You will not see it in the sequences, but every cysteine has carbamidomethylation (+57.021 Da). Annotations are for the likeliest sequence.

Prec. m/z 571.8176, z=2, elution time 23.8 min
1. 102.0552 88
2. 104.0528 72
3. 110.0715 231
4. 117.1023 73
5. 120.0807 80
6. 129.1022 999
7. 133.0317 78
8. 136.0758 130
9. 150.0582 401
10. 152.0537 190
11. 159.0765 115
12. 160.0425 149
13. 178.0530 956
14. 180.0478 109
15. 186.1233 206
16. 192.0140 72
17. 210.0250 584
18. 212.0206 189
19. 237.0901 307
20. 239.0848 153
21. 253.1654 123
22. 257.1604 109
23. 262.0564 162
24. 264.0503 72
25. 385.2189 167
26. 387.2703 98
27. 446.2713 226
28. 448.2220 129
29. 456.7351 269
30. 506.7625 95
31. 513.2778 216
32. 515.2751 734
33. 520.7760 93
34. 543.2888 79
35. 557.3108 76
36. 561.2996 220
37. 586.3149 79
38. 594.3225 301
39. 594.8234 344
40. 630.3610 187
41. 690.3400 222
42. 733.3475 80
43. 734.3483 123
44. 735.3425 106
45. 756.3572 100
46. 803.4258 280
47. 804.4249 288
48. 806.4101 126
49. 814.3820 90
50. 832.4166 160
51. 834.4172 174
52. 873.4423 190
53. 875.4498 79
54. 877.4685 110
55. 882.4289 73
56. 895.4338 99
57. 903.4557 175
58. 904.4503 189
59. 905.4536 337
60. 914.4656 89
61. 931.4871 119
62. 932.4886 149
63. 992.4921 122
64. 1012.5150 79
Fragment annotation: 102.06: imm. E; 253.17: b2-NH3; 387.27: y3; 448.22: b7-NH3^2; 456.74: b7^2; 506.76: y8-NH3^2; 513.28: b4; 515.28: y8^2; 630.36: y5; 756.36: b6; 873.44: y7; 895.43: b7-NH3; 1012.52: y8-NH3
Peptide candidates:
1. IRQDNERVL (prob. 99%)
Monoisotopic mass: 1141.6204 Da
Error: +0.2 ppm
Explained intensity: 19%
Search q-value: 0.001
Stretches of unproven order: Q3-D4, N5-E6, V8-L9

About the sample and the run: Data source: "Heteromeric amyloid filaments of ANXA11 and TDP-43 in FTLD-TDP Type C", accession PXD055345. Organism(s): Homo sapiens. Sample conditions: material: prefrontal cortex, sarkosyl-insoluble filament extract; clinical group: FTLD-TDP type C; extract: sarkosyl-insoluble, chymotrypsin digest; fraction: 1. The proteins underwent chymotrypsin digestion. Instrument = Q Exactive Plus; fragmentation = HCD.